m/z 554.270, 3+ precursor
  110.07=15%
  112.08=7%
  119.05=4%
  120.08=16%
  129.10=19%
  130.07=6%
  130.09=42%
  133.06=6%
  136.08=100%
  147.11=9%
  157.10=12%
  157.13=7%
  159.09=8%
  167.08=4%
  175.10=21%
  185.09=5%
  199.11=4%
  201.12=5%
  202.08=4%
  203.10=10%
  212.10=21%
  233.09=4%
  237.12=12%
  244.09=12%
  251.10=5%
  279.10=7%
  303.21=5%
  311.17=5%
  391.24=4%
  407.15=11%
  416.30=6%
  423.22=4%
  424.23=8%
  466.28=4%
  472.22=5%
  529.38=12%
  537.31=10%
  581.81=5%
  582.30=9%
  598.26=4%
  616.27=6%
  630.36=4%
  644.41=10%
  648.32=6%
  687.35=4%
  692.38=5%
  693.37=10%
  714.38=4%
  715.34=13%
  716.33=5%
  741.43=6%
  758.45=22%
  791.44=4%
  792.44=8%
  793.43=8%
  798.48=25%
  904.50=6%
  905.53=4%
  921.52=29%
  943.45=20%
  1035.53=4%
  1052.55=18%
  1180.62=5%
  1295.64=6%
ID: TTYDQMYNDLLRK
Certainty: 99%
Runners-up: none close
Modified residues: none
Calculated mass: 1659.7927 Da
Share of listed intensity explained: 56%
Bonds covered: 11 of 12
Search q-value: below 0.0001
Organism: Mus musculus
Precursor neutral mass: 1659.788 Da
Order not shown by the fragments: none
Peak identities: 129.10 = y1-H2O; 130.09 = y1-NH3; 136.08 = imm(Y); 147.11 = y1; 175.10 = a2; 185.09 = b2-H2O; 203.10 = b2; 244.09 = internal-DQ; 251.10 = internal-YD-CO; 279.10 = internal-YD; 303.21 = y2; 407.15 = internal-YDQ; 416.30 = y3; 529.38 = y4; 581.81 = y9-H2O++; 582.30 = y9-NH3++; 644.41 = y5; 648.32 = y10++; 741.43 = y6-NH3; 758.45 = y6; 904.50 = y7-NH3; 921.52 = y7; 1035.53 = y8-NH3; 1052.55 = y8; 1180.62 = y9; 1295.64 = y10

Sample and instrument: Source species: Mus musculus. Proteolytic enzyme: trypsin. The spectra come from Orbitrap Exploris 480, and fragmentation was by HCD.